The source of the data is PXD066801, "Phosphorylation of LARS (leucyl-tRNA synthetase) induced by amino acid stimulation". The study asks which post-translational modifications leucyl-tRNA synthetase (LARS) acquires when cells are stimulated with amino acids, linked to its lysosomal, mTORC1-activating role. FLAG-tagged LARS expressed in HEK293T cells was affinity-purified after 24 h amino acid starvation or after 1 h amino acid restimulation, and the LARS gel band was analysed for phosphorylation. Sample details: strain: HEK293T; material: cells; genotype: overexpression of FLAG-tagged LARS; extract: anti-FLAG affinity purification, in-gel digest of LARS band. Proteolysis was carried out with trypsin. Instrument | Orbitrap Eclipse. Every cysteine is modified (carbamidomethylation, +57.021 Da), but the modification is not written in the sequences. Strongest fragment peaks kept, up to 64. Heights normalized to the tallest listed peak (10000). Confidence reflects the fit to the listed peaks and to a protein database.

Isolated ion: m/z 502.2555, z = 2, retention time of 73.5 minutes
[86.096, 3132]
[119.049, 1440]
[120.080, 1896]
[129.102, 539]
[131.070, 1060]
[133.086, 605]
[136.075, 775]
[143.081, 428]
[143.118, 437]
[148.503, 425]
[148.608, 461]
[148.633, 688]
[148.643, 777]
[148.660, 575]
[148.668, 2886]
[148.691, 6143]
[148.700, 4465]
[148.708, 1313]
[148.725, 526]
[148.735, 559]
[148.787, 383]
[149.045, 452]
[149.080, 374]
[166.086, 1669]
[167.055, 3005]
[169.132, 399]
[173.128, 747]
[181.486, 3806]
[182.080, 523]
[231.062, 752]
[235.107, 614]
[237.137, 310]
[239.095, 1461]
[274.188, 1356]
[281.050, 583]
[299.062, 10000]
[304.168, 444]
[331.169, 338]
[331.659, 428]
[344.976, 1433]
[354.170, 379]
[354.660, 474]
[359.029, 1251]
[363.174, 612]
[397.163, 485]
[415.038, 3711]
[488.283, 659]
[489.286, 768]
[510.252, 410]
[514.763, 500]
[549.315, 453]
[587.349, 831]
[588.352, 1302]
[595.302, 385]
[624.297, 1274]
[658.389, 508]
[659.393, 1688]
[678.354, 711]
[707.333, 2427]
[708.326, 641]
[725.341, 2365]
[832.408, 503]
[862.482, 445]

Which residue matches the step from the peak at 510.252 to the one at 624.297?
Measured gap 114.045 versus residue mass 114.043: a match to asparagine (N).

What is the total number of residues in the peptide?
The peptide is 8 residues long.

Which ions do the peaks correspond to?
166.086 is y1 +F, 237.137 is b2 +VH, 397.163 is b3 +C, 510.252 is b4 +L, 624.297 is b5 +N, 725.341 is b6 +T, 363.174 is b6²⁺, 707.333 is b6-H2O, 708.326 is b6-NH3, 354.170 is b6-H2O²⁺, 354.660 is b6-NH3²⁺, 86.096 is immonium L/I, 120.080 is immonium F

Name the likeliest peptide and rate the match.
VHCLNTLF
How sure: 98%